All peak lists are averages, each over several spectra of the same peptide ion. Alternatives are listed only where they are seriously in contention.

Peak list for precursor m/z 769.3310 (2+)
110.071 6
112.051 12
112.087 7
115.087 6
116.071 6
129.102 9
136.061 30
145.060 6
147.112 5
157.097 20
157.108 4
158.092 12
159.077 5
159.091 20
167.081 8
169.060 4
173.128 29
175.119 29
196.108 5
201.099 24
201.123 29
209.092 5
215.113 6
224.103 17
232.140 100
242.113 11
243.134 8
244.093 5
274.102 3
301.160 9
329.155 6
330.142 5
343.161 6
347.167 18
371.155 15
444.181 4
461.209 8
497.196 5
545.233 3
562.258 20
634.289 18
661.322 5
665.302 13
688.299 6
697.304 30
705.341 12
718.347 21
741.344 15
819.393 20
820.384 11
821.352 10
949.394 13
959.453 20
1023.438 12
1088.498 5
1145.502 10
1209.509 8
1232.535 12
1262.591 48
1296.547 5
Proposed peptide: GSPSGEGM[+15.9949]TGVTNN[+0.9840]GR (prob. 99%)
Mods: oxidation on M8 and deamidation on N14; Elemental formula: C58H96N20O27S; Theoretical neutral mass: 1536.6474 Da
Fragment annotation:
110.071 6 ?
112.051 12 ?
112.087 7 imm(R-NH3)
115.087 6 ?
116.071 6 ?
129.102 9 int. GV-CO
136.061 30 ?
145.060 6 b2
147.112 5 ?
157.097 20 int. GV
157.108 4 y1-H2O
158.092 12 y1-NH3
159.077 5 int. TG
159.091 20 ?
167.081 8 ?
169.060 4 ?
173.128 29 int. VT-CO
175.119 29 y1
196.108 5 ?
201.099 24 ?
201.123 29 int. VT
209.092 5 ?
215.113 6 y2-NH3
224.103 17 b3-H2O
232.140 100 y2
242.113 11 b3
243.134 8 ?
244.093 5 int. GEG
274.102 3 int. SGE
301.160 9 ?
329.155 6 y3-H2O
330.142 5 y3-NH3
343.161 6 ?
347.167 18 y3
371.155 15 int. PSGE
444.181 4 y4-NH3
461.209 8 y4
497.196 5 b6-H2O
545.233 3 y5-NH3
562.258 20 y5
634.289 18 ?
661.322 5 y6
665.302 13 y14-CH4SO^2+
688.299 6 y14-H2O^2+
697.304 30 y14^2+
705.341 12 ?
718.347 21 y7
741.344 15 ?
819.393 20 y8
820.384 11 y8 M+1
821.352 10 ?
949.394 13 y9-NH3
959.453 20 y10-CH4SO
1023.438 12 ?
1088.498 5 y11-CH4SO
1145.502 10 y12-CH4SO
1209.509 8 y12
1232.535 12 y13-CH4SO
1262.591 48 ?
1296.547 5 y13

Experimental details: This sample is of Escherichia coli origin. The method of fragmentation was HCD.